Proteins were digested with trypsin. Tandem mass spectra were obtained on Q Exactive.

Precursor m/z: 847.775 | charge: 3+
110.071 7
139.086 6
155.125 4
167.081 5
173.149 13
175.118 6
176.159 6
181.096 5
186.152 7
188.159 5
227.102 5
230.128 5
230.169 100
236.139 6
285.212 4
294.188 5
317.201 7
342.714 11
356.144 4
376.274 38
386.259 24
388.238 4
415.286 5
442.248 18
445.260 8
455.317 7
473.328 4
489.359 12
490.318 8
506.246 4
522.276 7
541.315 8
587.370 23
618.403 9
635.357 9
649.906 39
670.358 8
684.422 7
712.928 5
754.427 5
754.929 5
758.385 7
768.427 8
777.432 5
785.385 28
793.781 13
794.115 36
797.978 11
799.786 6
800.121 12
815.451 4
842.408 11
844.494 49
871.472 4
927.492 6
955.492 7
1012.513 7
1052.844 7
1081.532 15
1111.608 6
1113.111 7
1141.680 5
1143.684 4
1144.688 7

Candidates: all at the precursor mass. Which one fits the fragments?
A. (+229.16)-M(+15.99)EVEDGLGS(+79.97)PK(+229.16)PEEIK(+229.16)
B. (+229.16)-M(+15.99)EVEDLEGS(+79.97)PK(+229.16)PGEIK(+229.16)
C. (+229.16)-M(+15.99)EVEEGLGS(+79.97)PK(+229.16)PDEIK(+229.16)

(+229.16)-M(+15.99)EVEDGLGS(+79.97)PK(+229.16)PEEIK(+229.16), option A. Matched b and y fragment ions: 6 for A, 4 for B and 4 for C.

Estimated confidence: very high, 99%
Annotated peaks: 230.17 [whole tag], 356.14 [int. PEE], 376.27 [y1], 442.25 [b2-CH4SO], 489.36 [y2], 506.25 [b2], 541.32 [b3-CH4SO], 618.40 [y3], 649.91 [y7^2+], 670.36 [b4-CH4SO], 684.42 [y8-H3PO4^2+], 712.93 [y9-H3PO4^2+], 785.39 [b5-CH4SO], 797.98 [y11-H3PO4^2+], 842.41 [b6-CH4SO], 844.49 [y5], 955.49 [b7-CH4SO], 1012.51 [b8-CH4SO]